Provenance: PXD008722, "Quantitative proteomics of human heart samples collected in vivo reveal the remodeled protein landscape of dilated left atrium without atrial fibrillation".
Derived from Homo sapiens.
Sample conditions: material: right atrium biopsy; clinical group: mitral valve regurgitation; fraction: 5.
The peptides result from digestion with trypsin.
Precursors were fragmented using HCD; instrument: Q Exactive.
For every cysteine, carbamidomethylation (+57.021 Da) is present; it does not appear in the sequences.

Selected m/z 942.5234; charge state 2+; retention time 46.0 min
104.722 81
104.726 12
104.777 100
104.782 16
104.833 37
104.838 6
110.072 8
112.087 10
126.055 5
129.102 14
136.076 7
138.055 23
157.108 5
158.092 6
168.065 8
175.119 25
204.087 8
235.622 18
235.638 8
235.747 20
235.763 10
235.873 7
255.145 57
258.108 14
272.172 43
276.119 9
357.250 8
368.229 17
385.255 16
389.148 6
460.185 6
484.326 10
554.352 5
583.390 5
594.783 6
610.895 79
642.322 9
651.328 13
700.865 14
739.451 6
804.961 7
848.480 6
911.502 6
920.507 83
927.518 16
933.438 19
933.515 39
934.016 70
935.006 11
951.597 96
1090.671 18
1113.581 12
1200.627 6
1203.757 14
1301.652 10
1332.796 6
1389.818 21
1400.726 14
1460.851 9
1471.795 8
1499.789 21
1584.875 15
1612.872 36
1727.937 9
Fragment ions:
  175.12 y(1)+ +R
  272.17 y(2)+ +P
  385.26 y(3)+ +L
  484.33 y(4)+ +V
  583.39 y(5)+ +V
  951.60 y(9)+
  554.35 y(10)++ +R
  610.90 y(11)++ +L
  739.45 y(14)++ +AGE
  804.96 y(15)++ +M
  848.48 y(16)++ +S
  276.12 b(3)+ +TSS
  933.44 b(9)+
  594.78 b(12)++ +PAS
  1301.65 b(13)+ +L
  651.33 b(13)++
  1400.73 b(14)+ +V
  700.87 b(14)++
  1499.79 b(15)+ +V
  1612.87 b(16)+ +L
  157.11 y(1)-H2O+
  158.09 y(1)-NH3+
  255.15 y(2)-NH3+
  368.23 y(3)-NH3+
  1090.67 y(10)-NH3+
  1203.76 y(11)-NH3+
  1332.80 y(12)-NH3+
  1389.82 y(13)-NH3+
  1460.85 y(14)-NH3+
  258.11 b(3)-H2O+
  389.15 b(4)-H2O+
  460.19 b(5)-H2O+
  642.32 b(13)-H2O++
  1471.80 a(15)+
  1584.88 a(16)+
  933.52 precursor-H2O++
  934.02 precursor-NH3++
  112.09 imm. R-NH3
Best match: TSSMAGELRPASLVVLPR - 0.99
Error: +1.3 ppm; Intensity explained: 59%; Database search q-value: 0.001; Protein: D-glutamate cyclase, mitochondrial (DGLUCY, Q7Z3D6); Protein positions: 29-46; Neutral mass: 1883.032 Da